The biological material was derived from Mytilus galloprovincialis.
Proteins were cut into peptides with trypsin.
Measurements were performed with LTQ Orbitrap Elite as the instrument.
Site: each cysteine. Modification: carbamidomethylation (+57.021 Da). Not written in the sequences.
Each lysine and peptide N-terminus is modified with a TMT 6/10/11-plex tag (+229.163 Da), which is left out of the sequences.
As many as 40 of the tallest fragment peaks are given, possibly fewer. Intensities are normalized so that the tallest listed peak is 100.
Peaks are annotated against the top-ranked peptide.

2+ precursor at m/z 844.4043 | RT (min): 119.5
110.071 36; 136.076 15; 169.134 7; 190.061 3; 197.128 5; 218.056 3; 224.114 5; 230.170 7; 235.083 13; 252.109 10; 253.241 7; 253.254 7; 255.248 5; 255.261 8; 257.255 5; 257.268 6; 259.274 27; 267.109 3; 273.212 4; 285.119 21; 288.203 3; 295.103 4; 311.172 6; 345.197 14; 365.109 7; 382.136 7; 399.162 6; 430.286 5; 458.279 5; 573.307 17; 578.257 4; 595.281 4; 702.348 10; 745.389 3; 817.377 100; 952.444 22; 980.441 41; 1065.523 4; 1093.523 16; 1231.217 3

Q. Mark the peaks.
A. 285.119: y2 +HE | 399.162: y3 +N | 595.281: y5 +PV | 345.197: b1 +D | 458.279: b2 +I | 573.307: b3 +D | 702.348: b4 +E | 817.377: b5 +D | 980.441: b6 +Y | 1093.523: b7 +L | 267.109: y2-18 | 382.136: y3-17 | 578.257: y5-17 | 430.286: a2 | 952.444: a6 | 1065.523: a7 | 169.134: int(PV-28) | 197.128: int(PV) | 224.114: int(NH-28) | 252.109: int(NH) | 311.172: int(PVN) | 110.071: immonium H | 136.076: immonium Y | 230.170: intact tag

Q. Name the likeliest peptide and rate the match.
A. DIDEDYLPVNHE (0.99)

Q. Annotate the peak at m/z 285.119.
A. m/z 285.119 = y2; the last 2 residues (HE), charge 1+.